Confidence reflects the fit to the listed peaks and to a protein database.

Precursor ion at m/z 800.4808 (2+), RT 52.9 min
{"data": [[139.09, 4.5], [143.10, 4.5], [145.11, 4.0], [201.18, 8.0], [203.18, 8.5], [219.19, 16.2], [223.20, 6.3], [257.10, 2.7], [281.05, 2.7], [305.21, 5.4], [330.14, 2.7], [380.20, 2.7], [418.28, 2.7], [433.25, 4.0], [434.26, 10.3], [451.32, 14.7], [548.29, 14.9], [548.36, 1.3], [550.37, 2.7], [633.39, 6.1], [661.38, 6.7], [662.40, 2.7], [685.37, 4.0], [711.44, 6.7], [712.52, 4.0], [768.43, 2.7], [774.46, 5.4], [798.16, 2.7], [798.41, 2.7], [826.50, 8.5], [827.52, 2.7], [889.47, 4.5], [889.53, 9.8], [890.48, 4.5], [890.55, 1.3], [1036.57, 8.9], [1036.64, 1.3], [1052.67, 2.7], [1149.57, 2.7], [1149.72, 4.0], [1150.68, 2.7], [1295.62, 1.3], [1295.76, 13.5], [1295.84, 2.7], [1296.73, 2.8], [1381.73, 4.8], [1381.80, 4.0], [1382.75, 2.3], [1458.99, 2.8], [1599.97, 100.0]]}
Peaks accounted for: {"451.32": "y1+ +K(+304.21)", "826.50": "y4+ +DFI", "1052.67": "y6+ +LL", "434.26": "b1+ +(+304.21)-E", "548.29": "b2+ +N", "661.38": "b3+ +L", "774.46": "b4+ +L", "1036.57": "b6+ +DF", "633.39": "a3+"}
Candidate: (+304.21)-ENLLDFIK(+304.21)
P(correct): 98%
Next best: none found
Mods: an iTRAQ 8-plex tag on the N-terminus and an iTRAQ 8-plex tag on K8
Chemical formula: C60[13C]14H122N16[15N]2O20
Theoretical neutral mass: 1598.9493 Da
Precursor error: -1.4 ppm
Bonds covered: 6 of 7
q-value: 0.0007
Stretches of unproven order: D5-F6

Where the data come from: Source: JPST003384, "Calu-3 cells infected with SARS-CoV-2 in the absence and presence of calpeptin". The specimen is from Homo sapiens. Experimental condition: strain: Calu-3; material: cells. The peptides result from digestion with trypsin. The peptides were measured on TripleTOF 5600.